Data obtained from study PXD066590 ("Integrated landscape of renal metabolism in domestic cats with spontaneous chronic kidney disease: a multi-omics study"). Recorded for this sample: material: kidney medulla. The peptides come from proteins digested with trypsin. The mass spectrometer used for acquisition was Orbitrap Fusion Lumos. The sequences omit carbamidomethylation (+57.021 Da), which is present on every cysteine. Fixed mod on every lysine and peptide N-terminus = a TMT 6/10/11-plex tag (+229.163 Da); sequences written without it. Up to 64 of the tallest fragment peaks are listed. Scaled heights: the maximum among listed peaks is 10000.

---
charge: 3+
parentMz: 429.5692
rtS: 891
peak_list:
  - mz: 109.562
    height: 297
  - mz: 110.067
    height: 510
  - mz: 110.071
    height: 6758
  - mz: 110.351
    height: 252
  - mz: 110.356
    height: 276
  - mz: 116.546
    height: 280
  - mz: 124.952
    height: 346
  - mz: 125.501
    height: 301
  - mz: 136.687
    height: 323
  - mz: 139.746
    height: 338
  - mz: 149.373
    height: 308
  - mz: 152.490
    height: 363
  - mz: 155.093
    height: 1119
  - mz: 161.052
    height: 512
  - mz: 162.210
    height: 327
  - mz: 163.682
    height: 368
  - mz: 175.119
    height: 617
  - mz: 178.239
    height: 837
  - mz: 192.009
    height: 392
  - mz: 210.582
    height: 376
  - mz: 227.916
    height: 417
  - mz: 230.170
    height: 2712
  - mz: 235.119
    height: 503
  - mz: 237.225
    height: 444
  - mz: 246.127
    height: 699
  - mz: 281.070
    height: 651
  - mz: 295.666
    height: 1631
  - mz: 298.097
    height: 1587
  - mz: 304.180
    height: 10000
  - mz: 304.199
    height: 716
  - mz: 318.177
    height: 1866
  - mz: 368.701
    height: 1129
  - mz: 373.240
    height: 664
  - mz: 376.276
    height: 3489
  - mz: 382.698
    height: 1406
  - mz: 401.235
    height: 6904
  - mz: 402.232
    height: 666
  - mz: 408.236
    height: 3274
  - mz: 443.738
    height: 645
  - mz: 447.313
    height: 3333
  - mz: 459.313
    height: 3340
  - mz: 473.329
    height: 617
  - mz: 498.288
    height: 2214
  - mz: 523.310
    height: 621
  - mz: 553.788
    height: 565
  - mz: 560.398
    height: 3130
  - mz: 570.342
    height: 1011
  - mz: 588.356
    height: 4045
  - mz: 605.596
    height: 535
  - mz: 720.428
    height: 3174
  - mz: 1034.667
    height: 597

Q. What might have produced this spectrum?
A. GNPHEM[Oxidation]K, probability 98%

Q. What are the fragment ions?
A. 110.071 [imm(H)] | 230.170 [intact tag] | 318.177 [b4++] | 373.240 [a2] | 376.276 [y1] | 382.698 [b5++] | 401.235 [b2] | 408.236 [precursor-CH4SO+++] | 443.738 [y5++] | 459.313 [y2-CH4SO] | 498.288 [b3] | 523.310 [y2] | 588.356 [y3-CH4SO]

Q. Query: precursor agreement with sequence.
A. The deviation from the calculated m/z of 429.5691 is +0.2 ppm.

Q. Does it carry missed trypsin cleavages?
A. None present.

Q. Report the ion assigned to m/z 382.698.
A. Peak at m/z 382.698, assigned b5++: the first 5 residues (GNPHE), charge 2+.

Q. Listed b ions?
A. b2, b3, b4 and b5.